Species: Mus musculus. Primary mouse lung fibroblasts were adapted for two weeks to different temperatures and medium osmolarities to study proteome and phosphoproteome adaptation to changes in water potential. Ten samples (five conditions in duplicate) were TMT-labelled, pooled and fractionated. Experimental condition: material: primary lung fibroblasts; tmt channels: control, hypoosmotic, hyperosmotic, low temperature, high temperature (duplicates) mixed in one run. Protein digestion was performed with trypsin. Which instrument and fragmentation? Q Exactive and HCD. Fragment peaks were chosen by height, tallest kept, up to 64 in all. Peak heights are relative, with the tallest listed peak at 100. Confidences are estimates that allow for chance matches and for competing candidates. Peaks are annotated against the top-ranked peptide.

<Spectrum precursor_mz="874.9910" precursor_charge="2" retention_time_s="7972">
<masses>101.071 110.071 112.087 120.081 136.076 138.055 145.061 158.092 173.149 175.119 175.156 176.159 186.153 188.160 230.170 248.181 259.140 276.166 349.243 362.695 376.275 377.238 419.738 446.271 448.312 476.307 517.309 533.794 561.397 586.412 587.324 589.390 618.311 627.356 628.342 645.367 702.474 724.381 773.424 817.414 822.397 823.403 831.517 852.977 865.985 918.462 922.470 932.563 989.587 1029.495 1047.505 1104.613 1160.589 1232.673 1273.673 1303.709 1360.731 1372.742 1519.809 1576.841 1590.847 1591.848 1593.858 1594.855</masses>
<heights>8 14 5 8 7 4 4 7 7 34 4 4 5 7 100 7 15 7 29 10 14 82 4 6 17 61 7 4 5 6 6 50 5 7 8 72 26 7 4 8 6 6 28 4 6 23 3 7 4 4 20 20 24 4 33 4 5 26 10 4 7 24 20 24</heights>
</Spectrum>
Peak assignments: y1 +R 175.119, y2 +T 276.166, y4 +GI 446.271, y5 +A 517.309, y6 +Q 645.367, y8 +GD 817.414, y9 +T 918.462, y10 +E 1047.505, y11 +L 1160.589, y12 +L 1273.673, y13 +V 1372.742, b1 +[+229.1629]-F 377.238, b2 +V 476.307, b3 +L 589.390, b4 +L 702.474, b5 +E 831.517, b6 +T 932.563, b7 +G 989.587, b8 +D 1104.613, b9 +Q 1232.673, b10 +A 1303.709, b11 +G 1360.731, y1-NH3 158.092, y2-NH3 259.140, y6-H2O 627.356, y6-NH3 628.342, y10-H2O 1029.495, a1 349.243, a2 448.312, a3 561.397, precursor-H2O^2 865.985, Imm-Q 101.071, Imm-R-NH3 112.087, Imm-F 120.081, intact tag 230.170
Assignment: [+229.1629]-FVLLETGDQAGITR
Estimated probability: 0.99
Modified residues: a TMT 6/10/11-plex tag on the N-terminus | Precursor mass error: +0.2 ppm | Intensity explained: 77% | Bond coverage: 13 of 13 | Source protein: Zinc finger CCCH-type antiviral protein 1 (Zc3hav1, Q3UPF5) | Residues: 49-62 | Taxon: Mus musculus | Neutral mass: 1747.967 Da | Stretches of unproven order: none